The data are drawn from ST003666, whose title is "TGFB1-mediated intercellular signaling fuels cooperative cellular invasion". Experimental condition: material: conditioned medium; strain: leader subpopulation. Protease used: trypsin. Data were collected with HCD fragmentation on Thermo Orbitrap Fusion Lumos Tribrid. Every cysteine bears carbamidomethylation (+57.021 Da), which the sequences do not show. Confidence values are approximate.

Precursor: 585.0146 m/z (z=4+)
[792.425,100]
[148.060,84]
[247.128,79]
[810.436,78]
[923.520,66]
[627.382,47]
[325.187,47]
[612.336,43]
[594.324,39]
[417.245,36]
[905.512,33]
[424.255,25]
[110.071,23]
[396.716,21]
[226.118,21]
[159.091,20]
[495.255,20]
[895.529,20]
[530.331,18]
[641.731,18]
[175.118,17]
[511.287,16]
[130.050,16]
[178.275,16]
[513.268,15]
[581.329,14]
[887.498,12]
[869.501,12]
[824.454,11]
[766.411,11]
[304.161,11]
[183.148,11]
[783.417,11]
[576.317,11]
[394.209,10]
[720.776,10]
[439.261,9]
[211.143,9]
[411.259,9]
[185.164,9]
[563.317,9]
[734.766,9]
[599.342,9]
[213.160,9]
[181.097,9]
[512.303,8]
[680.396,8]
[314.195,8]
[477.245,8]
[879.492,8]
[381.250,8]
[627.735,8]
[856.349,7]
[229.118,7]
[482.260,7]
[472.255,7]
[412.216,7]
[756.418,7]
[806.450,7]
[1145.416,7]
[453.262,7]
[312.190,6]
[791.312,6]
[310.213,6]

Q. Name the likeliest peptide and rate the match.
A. LDSHCECNEHWLEPLLER
Probability correct: 0.99

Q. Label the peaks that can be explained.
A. 110.071 = imm(H) | 159.091 = imm(W) | 175.118 = y1 | 229.118 = b2 | 304.161 = y2 | 314.195 = y5 2+ | 417.245 = y3 | 530.331 = y4 | 627.382 = y5 | 641.731 = b10 2+ | 734.766 = b11 2+ | 756.418 = y6 | 791.312 = b12 2+ | 869.501 = y7

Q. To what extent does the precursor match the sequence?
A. The error is -0.9 ppm relative to the theoretical m/z of 585.0151.

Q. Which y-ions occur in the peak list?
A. y1, y2, y3, y4, y5, y6 and y7.

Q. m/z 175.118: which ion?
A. m/z 175.118 corresponds to y1, i.e. the last residue (R), charge 1+.